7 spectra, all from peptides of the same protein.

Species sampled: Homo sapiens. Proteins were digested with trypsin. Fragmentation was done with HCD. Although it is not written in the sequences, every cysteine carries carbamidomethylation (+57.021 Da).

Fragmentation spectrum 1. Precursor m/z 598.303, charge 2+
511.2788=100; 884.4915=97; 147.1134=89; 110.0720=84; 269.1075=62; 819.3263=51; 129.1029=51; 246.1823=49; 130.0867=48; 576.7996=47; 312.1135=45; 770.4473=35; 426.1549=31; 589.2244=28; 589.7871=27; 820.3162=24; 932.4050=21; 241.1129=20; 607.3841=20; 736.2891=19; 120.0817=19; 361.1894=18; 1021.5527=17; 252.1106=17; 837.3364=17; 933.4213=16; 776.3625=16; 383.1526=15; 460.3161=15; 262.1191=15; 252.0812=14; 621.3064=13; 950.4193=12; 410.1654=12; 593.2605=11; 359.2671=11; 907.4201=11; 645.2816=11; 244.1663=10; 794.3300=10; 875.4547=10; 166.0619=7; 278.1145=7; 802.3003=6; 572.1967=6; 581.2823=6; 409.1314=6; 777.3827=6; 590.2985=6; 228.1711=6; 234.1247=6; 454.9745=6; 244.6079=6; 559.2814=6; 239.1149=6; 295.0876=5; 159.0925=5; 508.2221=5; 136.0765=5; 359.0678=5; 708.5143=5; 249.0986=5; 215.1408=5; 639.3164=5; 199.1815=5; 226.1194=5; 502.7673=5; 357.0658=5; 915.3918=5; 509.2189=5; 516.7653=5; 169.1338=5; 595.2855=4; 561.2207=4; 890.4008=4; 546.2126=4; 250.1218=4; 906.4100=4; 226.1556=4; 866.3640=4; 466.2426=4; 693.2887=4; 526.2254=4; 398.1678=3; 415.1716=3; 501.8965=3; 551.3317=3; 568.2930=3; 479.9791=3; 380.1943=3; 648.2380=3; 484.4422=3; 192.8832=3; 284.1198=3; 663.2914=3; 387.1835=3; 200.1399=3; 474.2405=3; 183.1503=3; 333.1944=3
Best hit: (+43.01)-MHNYFTLVK
Probability correct: 0.99
Annotation: {"147.1134": "y1", "246.1823": "y2", "359.2671": "y3", "460.3161": "y4", "607.3841": "y5", "770.4473": "y6", "884.4915": "y7", "1021.5527": "y8", "511.2788": "y8^2+", "312.1135": "b2", "426.1549": "b3", "589.2244": "b4", "736.2891": "b5", "837.3364": "b6", "950.4193": "b7", "129.1029": "y1-H2O", "130.0867": "y1-NH3", "228.1711": "y2-H2O", "502.7673": "y8-NH3^2+", "409.1314": "b3-NH3", "572.1967": "b4-NH3", "819.3263": "b6-H2O", "820.3162": "b6-NH3", "410.1654": "b6-H2O^2+", "932.4050": "b7-H2O", "284.1198": "a2", "589.7871": "precursor-NH3^2+", "215.1408": "internal TL", "250.1218": "internal NY-CO", "252.1106": "internal HN", "278.1145": "internal NY", "415.1716": "internal HNY", "110.0720": "imm. H", "120.0817": "imm. F", "136.0765": "imm. Y"}

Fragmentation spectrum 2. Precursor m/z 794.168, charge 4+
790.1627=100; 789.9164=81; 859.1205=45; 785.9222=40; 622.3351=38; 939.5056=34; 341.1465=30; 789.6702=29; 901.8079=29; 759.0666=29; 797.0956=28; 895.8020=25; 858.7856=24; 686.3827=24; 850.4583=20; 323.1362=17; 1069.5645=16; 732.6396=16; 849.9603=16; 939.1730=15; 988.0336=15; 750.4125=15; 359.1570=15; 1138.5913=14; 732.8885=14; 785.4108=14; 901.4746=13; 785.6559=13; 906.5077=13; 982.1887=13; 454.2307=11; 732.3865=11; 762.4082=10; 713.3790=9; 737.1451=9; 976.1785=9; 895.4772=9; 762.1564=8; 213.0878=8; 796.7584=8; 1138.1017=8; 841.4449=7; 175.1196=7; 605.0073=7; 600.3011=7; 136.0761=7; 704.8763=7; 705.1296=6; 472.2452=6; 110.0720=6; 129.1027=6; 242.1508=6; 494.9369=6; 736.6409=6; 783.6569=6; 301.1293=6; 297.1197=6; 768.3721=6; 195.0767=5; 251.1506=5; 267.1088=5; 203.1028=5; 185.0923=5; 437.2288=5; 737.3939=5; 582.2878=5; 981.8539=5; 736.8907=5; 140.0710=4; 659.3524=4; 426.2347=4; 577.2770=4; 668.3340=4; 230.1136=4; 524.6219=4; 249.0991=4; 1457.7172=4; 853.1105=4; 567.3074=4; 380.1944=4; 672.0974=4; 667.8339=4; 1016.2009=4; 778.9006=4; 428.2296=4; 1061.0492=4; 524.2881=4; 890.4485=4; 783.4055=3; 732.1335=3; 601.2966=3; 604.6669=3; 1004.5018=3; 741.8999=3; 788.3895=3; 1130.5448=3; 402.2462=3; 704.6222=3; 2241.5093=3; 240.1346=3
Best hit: ETQLQWLHYYLQAQKGMAVTPREVQR
Probability correct: 0.99
Annotation: {"175.1196": "y1", "402.2462": "y3", "622.3351": "y11^2+", "686.3827": "y12^2+", "750.4125": "y13^2+", "785.9222": "y14^2+", "524.2881": "y14^3+", "849.9603": "y15^2+", "906.5077": "y16^2+", "604.6669": "y16^3+", "988.0336": "y17^2+", "1069.5645": "y18^2+", "713.3790": "y18^3+", "1138.1017": "y19^2+", "759.0666": "y19^3+", "796.7584": "y20^3+", "858.7856": "y21^3+", "901.4746": "y22^3+", "939.1730": "y23^3+", "981.8539": "y24^3+", "736.6409": "y24^4+", "359.1570": "b3", "472.2452": "b4", "600.3011": "b5", "741.8999": "y13-NH3^2+", "841.4449": "y15-NH3^2+", "1061.0492": "y18-NH3^2+", "213.0878": "b2-H2O", "341.1465": "b3-H2O", "454.2307": "b4-H2O", "582.2878": "b5-H2O", "768.3721": "b6-H2O", "1457.7172": "b11-H2O", "203.1028": "a2", "789.6702": "precursor-H2O^4+", "789.9164": "precursor-NH3^4+", "230.1136": "internal TQ", "242.1508": "internal QL", "251.1506": "internal LH", "301.1293": "internal HY", "428.2296": "internal LQW", "437.2288": "internal WLH", "577.2770": "internal LHYY", "110.0720": "imm. H", "136.0761": "imm. Y", "524.6219": "y14^3+ isotope", "736.8907": "y24^4+ isotope", "737.1451": "y24^4+ 2nd isotope", "737.3939": "y24^4+ 3rd isotope", "790.1627": "precursor-NH3^4+ isotope", "850.4583": "y15^2+ isotope", "859.1205": "y21^3+ isotope", "901.8079": "y22^3+ isotope", "939.5056": "y23^3+ isotope", "982.1887": "y24^3+ isotope"}

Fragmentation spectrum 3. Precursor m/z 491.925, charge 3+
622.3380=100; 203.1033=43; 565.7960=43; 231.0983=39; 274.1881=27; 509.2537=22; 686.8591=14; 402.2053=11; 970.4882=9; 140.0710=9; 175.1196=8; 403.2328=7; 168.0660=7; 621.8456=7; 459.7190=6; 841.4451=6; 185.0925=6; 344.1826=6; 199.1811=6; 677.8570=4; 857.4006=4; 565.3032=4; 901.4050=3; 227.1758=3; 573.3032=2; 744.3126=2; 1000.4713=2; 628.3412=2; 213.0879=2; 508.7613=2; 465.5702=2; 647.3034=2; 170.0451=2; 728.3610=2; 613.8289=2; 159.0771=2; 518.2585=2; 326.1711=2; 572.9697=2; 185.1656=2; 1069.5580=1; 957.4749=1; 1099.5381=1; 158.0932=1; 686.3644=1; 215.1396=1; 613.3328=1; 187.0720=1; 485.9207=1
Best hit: TELLVDREN(+0.98)EVR
Probability correct: 0.99
Annotation: {"175.1196": "y1", "274.1881": "y2", "403.2328": "y3", "518.2585": "y4", "647.3034": "y5", "402.2053": "y6^2+", "459.7190": "y7^2+", "509.2537": "y8^2+", "565.7960": "y9^2+", "622.3380": "y10^2+", "686.8591": "y11^2+", "231.0983": "b2", "344.1826": "b3", "158.0932": "y1-NH3", "901.4050": "y7-NH3", "1000.4713": "y8-NH3", "613.3328": "y10-H2O^2+", "613.8289": "y10-NH3^2+", "677.8570": "y11-H2O^2+", "213.0879": "b2-H2O", "326.1711": "b3-H2O", "203.1033": "a2", "485.9207": "precursor-H2O^3+", "199.1811": "internal LL-CO", "227.1758": "internal LL"}

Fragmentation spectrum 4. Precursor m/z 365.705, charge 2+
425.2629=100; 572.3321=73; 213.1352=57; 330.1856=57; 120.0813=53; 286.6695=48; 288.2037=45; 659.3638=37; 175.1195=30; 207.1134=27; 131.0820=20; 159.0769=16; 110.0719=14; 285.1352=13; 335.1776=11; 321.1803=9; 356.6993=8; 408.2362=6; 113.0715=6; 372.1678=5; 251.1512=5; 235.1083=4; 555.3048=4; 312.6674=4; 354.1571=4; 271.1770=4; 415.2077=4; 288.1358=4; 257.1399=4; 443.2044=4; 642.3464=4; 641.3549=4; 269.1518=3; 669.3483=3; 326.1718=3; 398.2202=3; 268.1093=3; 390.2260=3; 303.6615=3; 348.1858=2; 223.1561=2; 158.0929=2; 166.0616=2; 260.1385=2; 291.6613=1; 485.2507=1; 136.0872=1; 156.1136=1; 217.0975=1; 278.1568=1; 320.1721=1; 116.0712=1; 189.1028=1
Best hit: ASFHLR
Probability correct: 0.99
Annotation: {"175.1195": "y1", "288.2037": "y2", "425.2629": "y3", "572.3321": "y4", "286.6695": "y4^2+", "659.3638": "y5", "330.1856": "y5^2+", "159.0769": "b2", "443.2044": "b4", "158.0929": "y1-NH3", "271.1770": "y2-NH3", "408.2362": "y3-NH3", "555.3048": "y4-NH3", "278.1568": "y4-NH3^2+", "641.3549": "y5-H2O", "321.1803": "y5-H2O^2+", "288.1358": "b3-H2O", "131.0820": "a2", "415.2077": "a4", "356.6993": "precursor-H2O^2+", "207.1134": "internal SF-CO", "217.0975": "internal SF-H2O", "223.1561": "internal HL-CO", "235.1083": "internal SF", "251.1512": "internal HL", "257.1399": "internal FH-CO", "285.1352": "internal FH", "354.1571": "internal SFH-H2O", "372.1678": "internal SFH", "398.2202": "internal FHL", "485.2507": "internal SFHL", "110.0719": "imm. H", "120.0813": "imm. F"}

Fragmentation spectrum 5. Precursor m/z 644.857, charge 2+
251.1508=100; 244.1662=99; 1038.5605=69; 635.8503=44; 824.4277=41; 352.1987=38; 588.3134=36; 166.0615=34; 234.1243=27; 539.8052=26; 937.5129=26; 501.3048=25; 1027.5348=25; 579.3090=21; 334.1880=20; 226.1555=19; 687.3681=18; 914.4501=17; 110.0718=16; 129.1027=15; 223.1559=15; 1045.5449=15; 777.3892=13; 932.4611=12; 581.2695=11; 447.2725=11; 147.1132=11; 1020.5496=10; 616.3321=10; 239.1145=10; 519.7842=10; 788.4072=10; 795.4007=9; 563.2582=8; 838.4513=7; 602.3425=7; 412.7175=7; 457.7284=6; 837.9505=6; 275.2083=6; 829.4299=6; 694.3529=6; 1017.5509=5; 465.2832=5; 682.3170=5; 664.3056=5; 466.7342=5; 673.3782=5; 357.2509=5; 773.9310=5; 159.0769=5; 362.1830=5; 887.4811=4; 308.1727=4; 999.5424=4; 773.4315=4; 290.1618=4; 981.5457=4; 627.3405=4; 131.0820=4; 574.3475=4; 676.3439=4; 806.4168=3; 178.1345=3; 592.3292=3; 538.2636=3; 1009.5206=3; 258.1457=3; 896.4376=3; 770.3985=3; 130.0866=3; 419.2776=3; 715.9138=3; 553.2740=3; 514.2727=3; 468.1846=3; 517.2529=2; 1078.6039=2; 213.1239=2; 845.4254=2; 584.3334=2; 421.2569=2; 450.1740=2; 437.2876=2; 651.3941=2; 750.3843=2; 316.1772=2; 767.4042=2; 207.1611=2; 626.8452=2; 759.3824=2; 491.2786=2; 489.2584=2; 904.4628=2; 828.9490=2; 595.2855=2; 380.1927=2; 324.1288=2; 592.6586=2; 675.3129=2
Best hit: IHTIHAN(+0.98)GSLPK
Probability correct: 0.99
Annotation: {"147.1132": "y1", "244.1662": "y2", "357.2509": "y3", "501.3048": "y5", "616.3321": "y6", "687.3681": "y7", "824.4277": "y8", "412.7175": "y8^2+", "937.5129": "y9", "1038.5605": "y10", "519.7842": "y10^2+", "588.3134": "y11^2+", "251.1508": "b2", "352.1987": "b3", "465.2832": "b4", "602.3425": "b5", "673.3782": "b6", "788.4072": "b7", "845.4254": "b8", "932.4611": "b9", "466.7342": "b9^2+", "1045.5449": "b10", "129.1027": "y1-H2O", "130.0866": "y1-NH3", "226.1555": "y2-H2O", "806.4168": "y8-H2O", "1020.5496": "y10-H2O", "579.3090": "y11-H2O^2+", "334.1880": "b3-H2O", "447.2725": "b4-H2O", "584.3334": "b5-H2O", "770.3985": "b7-H2O", "914.4501": "b9-H2O", "457.7284": "b9-H2O^2+", "1027.5348": "b10-H2O", "514.2727": "b10-H2O^2+", "223.1559": "a2", "437.2876": "a4", "574.3475": "a5", "904.4628": "a9", "1017.5509": "a10", "635.8503": "precursor-H2O^2+", "239.1145": "internal HT", "258.1457": "internal GSL", "324.1288": "internal HAN(+0.98)", "489.2584": "internal HTIH", "110.0718": "imm. H"}

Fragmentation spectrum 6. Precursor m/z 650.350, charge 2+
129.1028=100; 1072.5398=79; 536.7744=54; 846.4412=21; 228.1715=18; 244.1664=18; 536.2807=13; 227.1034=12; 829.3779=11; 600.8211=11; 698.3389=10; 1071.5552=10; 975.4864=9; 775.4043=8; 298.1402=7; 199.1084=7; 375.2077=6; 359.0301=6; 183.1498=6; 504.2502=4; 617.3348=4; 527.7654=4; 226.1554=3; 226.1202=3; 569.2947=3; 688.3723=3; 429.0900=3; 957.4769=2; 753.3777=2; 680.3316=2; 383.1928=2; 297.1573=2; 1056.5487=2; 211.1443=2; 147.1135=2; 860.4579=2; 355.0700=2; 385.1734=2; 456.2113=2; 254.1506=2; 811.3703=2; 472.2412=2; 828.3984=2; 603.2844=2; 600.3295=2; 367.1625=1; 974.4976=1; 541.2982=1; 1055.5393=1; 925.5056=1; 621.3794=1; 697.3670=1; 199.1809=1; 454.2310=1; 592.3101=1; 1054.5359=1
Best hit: VKPQ(+0.98)ASALEMPK
Probability correct: 0.90
Annotation: {"147.1135": "y1", "244.1664": "y2", "375.2077": "y3", "504.2502": "y4", "617.3348": "y5", "688.3723": "y6", "775.4043": "y7", "846.4412": "y8", "975.4864": "y9", "1072.5398": "y10", "536.7744": "y10^2+", "600.8211": "y11^2+", "228.1715": "b2", "925.5056": "b9", "1056.5487": "b10", "129.1028": "y1-H2O", "226.1554": "y2-H2O", "957.4769": "y9-H2O", "1054.5359": "y10-H2O", "527.7654": "y10-H2O^2+", "592.3101": "y11-NH3^2+", "211.1443": "b2-NH3", "199.1084": "internal PQ(+0.98)-CO", "227.1034": "internal PQ(+0.98)", "298.1402": "internal PQ(+0.98)A", "385.1734": "internal PQ(+0.98)AS", "456.2113": "internal PQ(+0.98)ASA", "569.2947": "internal PQ(+0.98)ASAL", "1055.5393": "y10-H2O isotope"}

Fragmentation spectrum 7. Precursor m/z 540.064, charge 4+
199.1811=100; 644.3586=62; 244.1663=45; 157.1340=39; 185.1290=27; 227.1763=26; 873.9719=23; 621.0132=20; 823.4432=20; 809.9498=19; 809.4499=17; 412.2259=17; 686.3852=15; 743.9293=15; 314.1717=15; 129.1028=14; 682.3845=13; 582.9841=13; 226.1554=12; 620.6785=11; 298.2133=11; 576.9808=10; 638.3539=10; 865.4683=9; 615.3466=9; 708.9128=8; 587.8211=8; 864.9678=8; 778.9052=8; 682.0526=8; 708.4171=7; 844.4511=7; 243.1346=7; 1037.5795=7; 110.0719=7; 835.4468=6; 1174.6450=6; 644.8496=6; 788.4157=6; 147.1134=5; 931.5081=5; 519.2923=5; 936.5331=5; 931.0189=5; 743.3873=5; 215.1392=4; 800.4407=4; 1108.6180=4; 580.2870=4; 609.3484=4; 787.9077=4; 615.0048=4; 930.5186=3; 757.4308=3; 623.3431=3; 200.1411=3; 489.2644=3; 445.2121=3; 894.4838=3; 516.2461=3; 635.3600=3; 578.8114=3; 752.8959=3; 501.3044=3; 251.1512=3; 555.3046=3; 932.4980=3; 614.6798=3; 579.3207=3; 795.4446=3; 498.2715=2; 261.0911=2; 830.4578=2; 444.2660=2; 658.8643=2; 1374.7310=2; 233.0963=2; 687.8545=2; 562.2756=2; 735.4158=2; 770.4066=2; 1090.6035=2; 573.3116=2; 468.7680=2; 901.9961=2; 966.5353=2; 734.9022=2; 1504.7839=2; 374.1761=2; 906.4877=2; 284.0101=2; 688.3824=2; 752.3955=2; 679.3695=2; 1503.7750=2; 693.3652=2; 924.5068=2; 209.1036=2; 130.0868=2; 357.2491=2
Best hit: LIALEMAKIHTIHANGSLPK
Probability correct: 0.99
Annotation: {"147.1134": "y1", "244.1663": "y2", "357.2491": "y3", "501.3044": "y5", "615.3466": "y6", "686.3852": "y7", "823.4432": "y8", "412.2259": "y8^2+", "936.5331": "y9", "468.7680": "y9^2+", "1037.5795": "y10", "519.2923": "y10^2+", "1174.6450": "y11", "587.8211": "y11^2+", "644.3586": "y12^2+", "708.4171": "y13^2+", "743.9293": "y14^2+", "809.4499": "y15^2+", "873.9719": "y16^2+", "582.9841": "y16^3+", "930.5186": "y17^2+", "620.6785": "y17^3+", "682.0526": "y19^3+", "227.1763": "b2", "298.2133": "b3", "129.1028": "y1-H2O", "130.0868": "y1-NH3", "226.1554": "y2-H2O", "578.8114": "y11-H2O^2+", "635.3600": "y12-H2O^2+", "735.4158": "y14-NH3^2+", "800.4407": "y15-H2O^2+", "864.9678": "y16-H2O^2+", "199.1811": "a2", "157.1340": "internal IA-CO", "185.1290": "internal IA", "200.1411": "internal AK", "209.1036": "internal HA", "215.1392": "internal TI", "233.0963": "internal EM-CO", "243.1346": "internal LE", "251.1512": "internal IH", "261.0911": "internal EM", "314.1717": "internal ALE", "374.1761": "internal LEM", "444.2660": "internal MAKI", "445.2121": "internal ALEM", "110.0719": "imm. H", "621.0132": "y17^3+ isotope", "682.3845": "y19^3+ isotope", "708.9128": "y13^2+ isotope", "809.9498": "y15^2+ isotope", "865.4683": "y16-H2O^2+ isotope", "931.0189": "y17^2+ isotope"}

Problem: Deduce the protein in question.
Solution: Ethanolamine kinase 2 (ETNK2, Q9NVF9).

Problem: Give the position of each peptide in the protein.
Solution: ASFHLR (12-17), TELLVDRENEVR (118-129), LIALEMAKIHTIHANGSLPK (174-193), IHTIHANGSLPK (182-193), MHNYFTLVK (200-208), ETQLQWLHYYLQAQKGMAVTPREVQR (303-328), VKPQASALEMPK (375-386).

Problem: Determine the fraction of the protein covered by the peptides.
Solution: A total of 85 of 386 residues (22%).